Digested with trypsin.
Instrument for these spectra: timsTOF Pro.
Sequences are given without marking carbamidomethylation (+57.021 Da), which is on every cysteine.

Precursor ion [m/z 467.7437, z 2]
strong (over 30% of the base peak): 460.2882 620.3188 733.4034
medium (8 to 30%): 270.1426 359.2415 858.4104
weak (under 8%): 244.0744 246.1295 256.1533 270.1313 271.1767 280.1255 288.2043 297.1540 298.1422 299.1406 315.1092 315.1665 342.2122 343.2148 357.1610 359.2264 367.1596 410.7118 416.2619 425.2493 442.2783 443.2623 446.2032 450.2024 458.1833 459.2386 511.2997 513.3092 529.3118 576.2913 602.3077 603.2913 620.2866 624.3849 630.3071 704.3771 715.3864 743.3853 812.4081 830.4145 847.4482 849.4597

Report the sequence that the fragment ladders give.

Charge 2+ and m/z 467.7437 put the neutral mass of the precursor at 933.473 Da.

y ions read from the C-terminal end; the starting point is water plus a proton (19.018):
y2 288.2043: +269.1865 = tentatively L/I + R, order unknown
y3 359.2415: +71.0372 = A
y4 460.2882: +101.0467 = T
y5 620.3188: +160.0306 = C(+57.02)
y6 733.4034: +113.0846 = L/I
y7 847.4482: +114.0448 = N
Spacing between the final y ion and MH+: 87.03 = S

Reading, N- to C-terminus: SNLCTA(269.1865 Da) (unresolved stretches are given as masses). I and L are not distinguished.

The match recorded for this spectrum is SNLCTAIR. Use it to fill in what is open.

Gap 269.1865 -> IR (269.185)
Its calculated mass is 933.470 Da, and the precursor gives 933.473.

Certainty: 0.99
Fragment assignments:
271.1767: y2-NH3
288.2043: y2
297.1540: b3-H2O
298.1422: b3-NH3
315.1665: b3
342.2122: y3-NH3
359.2415: y3
442.2783: y4-H2O
443.2623: y4-NH3
460.2882: y4
602.3077: y5-H2O
603.2913: y5-NH3
620.3188: y5
715.3864: y6-H2O
733.4034: y6
830.4145: y7-NH3
847.4482: y7